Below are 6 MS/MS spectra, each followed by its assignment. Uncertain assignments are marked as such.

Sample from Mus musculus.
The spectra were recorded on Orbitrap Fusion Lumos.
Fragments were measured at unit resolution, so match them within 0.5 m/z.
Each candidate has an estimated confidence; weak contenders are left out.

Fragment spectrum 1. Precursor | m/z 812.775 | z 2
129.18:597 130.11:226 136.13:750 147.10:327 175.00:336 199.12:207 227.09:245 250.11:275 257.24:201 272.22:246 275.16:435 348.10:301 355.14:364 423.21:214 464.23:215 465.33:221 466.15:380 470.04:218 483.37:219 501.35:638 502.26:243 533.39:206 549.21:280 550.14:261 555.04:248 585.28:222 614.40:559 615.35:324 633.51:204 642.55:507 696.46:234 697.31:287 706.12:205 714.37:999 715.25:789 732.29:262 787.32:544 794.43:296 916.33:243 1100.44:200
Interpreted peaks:
147.10  y1 +K
275.16  y2 +K
501.35  y4 +PE
615.35  y5 +N
787.32  y7 +GD
916.33  y8 +E
257.24  y2-H2O
1100.44  y10-H2O
Best hit: GS(+79.97)DS(+79.97)DSEGDNPEKK
Estimated confidence: 0.75
Not ruled out: GS(+79.97)DSDS(+79.97)EGDNPEKK (confidence 0.15); GSDS(+79.97)DS(+79.97)EGDNPEKK (confidence 0.05)
The peaks do not settle the modification site.

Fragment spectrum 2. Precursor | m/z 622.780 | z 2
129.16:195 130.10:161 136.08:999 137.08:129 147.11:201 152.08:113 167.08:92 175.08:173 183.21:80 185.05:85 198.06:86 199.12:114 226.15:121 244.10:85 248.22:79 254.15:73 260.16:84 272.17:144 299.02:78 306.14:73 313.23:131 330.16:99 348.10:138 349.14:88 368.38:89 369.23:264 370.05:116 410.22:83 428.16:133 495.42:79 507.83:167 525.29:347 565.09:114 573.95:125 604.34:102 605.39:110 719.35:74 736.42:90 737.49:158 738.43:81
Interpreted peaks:
147.11  y1 +K
244.10  y2 +P
428.16  y4 +PS
525.29  y5 +P
495.42  b4
719.35  b6 +GS(+79.97)
129.16  y1-H2O
226.15  y2-H2O
313.23  y3-H2O
410.22  y4-H2O
254.15  y5-H2O^2
183.21  b2-NH3
Best hit: KAS(+79.97)KGS(+79.97)PPSPK with an M+1 precursor
Estimated confidence: 0.90
Not ruled out: none found
PTMs: phosphorylation on S3 and phosphorylation on S6
Elemental formula: C47H84N14O21P2
Backbone bonds with an ion: 5 of 10

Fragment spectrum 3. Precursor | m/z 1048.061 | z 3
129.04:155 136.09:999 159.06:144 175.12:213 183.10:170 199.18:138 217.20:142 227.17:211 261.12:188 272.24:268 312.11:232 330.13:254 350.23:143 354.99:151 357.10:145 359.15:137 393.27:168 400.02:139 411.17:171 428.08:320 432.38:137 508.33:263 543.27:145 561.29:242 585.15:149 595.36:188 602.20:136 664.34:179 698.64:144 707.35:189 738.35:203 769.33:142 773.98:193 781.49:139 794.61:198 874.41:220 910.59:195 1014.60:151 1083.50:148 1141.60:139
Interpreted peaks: none
Best hit: none found

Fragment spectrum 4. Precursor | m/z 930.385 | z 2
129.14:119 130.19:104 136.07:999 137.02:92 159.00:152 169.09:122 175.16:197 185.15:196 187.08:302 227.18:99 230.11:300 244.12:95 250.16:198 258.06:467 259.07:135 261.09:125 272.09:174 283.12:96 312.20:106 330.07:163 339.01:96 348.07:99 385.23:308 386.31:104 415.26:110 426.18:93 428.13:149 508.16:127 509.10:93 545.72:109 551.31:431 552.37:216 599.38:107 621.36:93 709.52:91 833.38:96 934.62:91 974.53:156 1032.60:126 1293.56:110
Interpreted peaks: none
Best hit: no confident match

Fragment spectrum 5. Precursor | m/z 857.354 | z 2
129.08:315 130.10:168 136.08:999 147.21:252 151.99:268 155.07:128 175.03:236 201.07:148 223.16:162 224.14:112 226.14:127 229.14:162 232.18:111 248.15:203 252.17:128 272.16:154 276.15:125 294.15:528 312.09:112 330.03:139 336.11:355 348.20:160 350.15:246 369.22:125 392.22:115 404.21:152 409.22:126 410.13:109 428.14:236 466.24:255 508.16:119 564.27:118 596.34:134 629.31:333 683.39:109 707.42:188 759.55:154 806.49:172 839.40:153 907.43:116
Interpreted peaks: none
Best hit: no peptide assigned

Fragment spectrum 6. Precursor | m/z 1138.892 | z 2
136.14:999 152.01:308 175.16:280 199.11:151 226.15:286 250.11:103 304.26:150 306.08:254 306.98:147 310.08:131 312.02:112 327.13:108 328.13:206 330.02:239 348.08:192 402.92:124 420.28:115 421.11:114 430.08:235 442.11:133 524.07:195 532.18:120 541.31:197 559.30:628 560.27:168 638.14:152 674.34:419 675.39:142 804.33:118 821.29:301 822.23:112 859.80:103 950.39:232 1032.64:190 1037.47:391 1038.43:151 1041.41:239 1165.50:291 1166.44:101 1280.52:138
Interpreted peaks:
175.16  y1 +R
304.26  y2 +E
430.08  y4-H3PO4
559.30  y5-H3PO4
674.34  y6-H3PO4
821.29  y7-H3PO4
950.39  y8-H3PO4
1037.47  y9-H3PO4
1165.50  y10-H3PO4
1280.52  y11-H3PO4
199.11  b2-H3PO4
328.13  b3-H3PO4
560.27  y5-H3PO4 M+1
675.39  y6-H3PO4 M+1
822.23  y7-H3PO4 M+1
1038.43  y9-H3PO4 M+1
1166.44  y10-H3PO4 M+1
Best hit: ES(+79.97)EENETDKSEFDEGS(+79.97)ER
Estimated confidence: 0.80
Not ruled out: ESEENET(+79.97)DKSEFDEGS(+79.97)ER (confidence 0.20)
The peaks do not settle the modification site.